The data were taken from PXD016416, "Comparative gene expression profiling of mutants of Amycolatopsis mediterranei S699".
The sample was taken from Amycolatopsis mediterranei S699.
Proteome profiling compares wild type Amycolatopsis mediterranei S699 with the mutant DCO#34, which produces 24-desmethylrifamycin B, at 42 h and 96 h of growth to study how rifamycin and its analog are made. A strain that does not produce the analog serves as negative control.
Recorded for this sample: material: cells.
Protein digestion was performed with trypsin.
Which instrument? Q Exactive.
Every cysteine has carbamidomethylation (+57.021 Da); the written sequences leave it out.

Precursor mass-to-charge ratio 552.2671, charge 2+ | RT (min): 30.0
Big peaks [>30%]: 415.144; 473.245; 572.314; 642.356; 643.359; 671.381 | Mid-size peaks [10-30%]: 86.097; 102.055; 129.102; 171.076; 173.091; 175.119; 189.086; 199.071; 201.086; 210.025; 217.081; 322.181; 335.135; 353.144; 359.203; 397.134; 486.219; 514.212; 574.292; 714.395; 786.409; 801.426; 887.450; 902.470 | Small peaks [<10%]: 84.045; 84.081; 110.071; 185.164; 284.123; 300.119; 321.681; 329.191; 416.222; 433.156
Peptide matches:
* ESTDVVGSGPR (confidence 90%)
Modifications: none
Theoretical neutral mass: 1102.5255 Da
Mass error: -5.3 ppm
Share of listed intensity explained: 51%
Backbone bonds with an ion: 8 of 10
Order not shown by the fragments: E1-S2, G9-P10
Peaks accounted for: y5 473.245, y6 572.314, b4-H2O 415.144, y7 671.381, y8 786.409, y9 887.450, b2-H2O 199.071, a1 102.055, y1 175.119, a2 189.086, b2 217.081, b5-H2O 514.212, Imm-E-H2O 84.045, y4 416.222, y3 329.191, b4 433.156, b3-H2O 300.119